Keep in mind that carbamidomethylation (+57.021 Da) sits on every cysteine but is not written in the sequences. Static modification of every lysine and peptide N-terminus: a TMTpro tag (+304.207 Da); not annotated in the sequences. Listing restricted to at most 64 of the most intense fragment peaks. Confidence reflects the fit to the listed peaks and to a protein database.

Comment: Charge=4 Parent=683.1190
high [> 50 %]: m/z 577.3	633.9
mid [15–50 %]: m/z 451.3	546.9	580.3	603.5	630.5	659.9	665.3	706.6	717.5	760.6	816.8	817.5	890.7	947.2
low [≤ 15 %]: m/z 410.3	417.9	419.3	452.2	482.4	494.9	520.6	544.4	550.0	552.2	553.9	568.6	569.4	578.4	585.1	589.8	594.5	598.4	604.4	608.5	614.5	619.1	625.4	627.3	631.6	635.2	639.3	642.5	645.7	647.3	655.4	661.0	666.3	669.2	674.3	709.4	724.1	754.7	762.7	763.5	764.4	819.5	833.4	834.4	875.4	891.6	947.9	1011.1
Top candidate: DTELAEELLQWFLQEEK
How sure: 99%
Mods: only the fixed ones
Calculated monoisotopic mass: 2728.4457 Da
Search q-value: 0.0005
Protein's organism: Homo sapiens
Measured neutral mass: 2728.447 Da
What each peak is:
- y_1+, 451.3
- b_12++, 890.7
- b_8++, 603.5
- b_13++, 947.2
- b_9++, 659.9
- b_11++, 816.8
- y_8++, 706.6
- y_2+, 580.3
- y_7++, 642.5
- b_4+, 763.5
- y_1+ iso1, 452.2
- y_4++, 419.3
- y_3+, 709.4
- y_10++ or y_4-H2O+, 819.5
- b_14++, 1011.1
- b_4+ iso1, 764.4

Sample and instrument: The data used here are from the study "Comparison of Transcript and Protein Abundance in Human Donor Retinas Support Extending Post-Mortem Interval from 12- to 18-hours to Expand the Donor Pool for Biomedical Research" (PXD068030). Sample from Homo sapiens. Sample conditions: material: retina (macular punch inferior to fovea); mixed in multiplex: post-mortem interval 12 h and 18 h, 7 donors; fraction: high pH fraction 30% acetonitrile. enzyme=trypsin. Spectra were recorded on Orbitrap Eclipse using CID fragmentation. Fragment m/z values are accurate only to about 0.5.